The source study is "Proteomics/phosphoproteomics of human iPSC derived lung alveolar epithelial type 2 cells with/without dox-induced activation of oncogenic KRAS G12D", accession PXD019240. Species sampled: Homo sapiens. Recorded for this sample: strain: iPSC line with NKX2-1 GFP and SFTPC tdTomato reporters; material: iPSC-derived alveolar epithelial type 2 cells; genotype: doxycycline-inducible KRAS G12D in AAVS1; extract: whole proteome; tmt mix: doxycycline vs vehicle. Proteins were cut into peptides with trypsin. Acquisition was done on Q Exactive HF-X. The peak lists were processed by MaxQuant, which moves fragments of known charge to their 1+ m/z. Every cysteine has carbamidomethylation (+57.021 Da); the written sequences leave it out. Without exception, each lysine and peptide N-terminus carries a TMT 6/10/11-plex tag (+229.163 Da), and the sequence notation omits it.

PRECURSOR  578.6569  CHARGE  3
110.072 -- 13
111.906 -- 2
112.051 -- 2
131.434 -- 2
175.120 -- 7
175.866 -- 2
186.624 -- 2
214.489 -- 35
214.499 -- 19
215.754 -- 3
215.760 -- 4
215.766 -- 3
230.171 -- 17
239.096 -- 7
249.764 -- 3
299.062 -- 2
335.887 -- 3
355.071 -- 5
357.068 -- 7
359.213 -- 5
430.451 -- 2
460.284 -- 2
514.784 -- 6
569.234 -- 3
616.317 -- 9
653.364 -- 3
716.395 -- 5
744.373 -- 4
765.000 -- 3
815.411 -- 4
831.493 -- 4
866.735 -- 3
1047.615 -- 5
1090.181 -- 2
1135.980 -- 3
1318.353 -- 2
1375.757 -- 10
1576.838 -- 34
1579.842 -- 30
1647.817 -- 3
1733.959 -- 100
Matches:
#1 EAGEAGAATSKQR: 0.90
Modified residues: only the fixed ones; Calculated mass: 1732.9474 Da; Error: +0.9 ppm; Explained intensity: 45%; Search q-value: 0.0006; Protein: Splicing factor ESS-2 homolog (ESS2, Q96DF8); Taxon: Homo sapiens; Stretches of unproven order: A2-E4, A8-K11
Peak annotations: 175.120 (y1); 230.171 (intact tag); 359.213 (b1); 460.284 (y6++); 616.317 (b4); 716.395 (b11++); 744.373 (b6); 815.411 (b7); 831.493 (y5-NH3); 1047.615 (y8); 1375.757 (y12); 1733.959 (p)